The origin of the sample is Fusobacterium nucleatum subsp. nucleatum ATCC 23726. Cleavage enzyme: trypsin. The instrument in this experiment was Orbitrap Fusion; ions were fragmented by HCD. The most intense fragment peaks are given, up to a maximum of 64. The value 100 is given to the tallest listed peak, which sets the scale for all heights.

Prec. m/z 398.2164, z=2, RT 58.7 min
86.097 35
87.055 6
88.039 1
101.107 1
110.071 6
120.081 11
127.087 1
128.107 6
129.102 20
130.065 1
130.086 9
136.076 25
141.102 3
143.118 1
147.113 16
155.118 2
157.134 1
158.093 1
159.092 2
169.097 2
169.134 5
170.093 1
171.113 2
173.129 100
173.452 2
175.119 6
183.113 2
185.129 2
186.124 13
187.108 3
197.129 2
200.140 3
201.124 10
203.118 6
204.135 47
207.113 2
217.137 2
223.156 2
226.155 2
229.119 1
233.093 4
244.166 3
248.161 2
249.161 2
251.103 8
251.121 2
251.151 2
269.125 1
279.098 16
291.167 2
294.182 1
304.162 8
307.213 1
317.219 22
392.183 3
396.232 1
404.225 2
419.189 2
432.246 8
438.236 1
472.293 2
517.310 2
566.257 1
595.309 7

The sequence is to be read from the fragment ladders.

For the precursor at m/z 398.2164 in charge state 2+, the neutral mass is 794.418 Da.

The y-ion series, read from the C-terminus, with a start of 19.018 (water plus a proton):
y1 147.113: +128.095 = K
y2 204.135: +57.022 = G
y3 317.219: +113.084 = L/I
y4 432.246: +115.027 = D
y5 595.309: +163.063 = Y
Spacing between the final y ion and MH+: 200.12 = a gap consistent with L/I + S, or T + V

From these steps alone: (200.12 Da)YDLGK. L stands for leucine or isoleucine, which have the same mass.

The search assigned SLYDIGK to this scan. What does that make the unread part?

SL accounts for the 200.12 gap (calc. 200.116).
The whole peptide comes to 794.417 Da, against 794.418 measured.

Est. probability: 99%
Peak labels:
immonium L/I	86.097
immonium D	88.039
immonium K	101.107
y1-H2O	129.102
y1-NH3	130.086
immonium Y	136.076
IG-CO internal	143.118
y1	147.113
IG internal	171.113
a2	173.129
b2-H2O	183.113
y2-H2O	186.124
y2-NH3	187.108
b2	201.124
y2	204.135
DI internal	229.119
YD-CO internal	251.103
YD internal	279.098
y3	317.219
LYD internal	392.183
y4	432.246
y5	595.309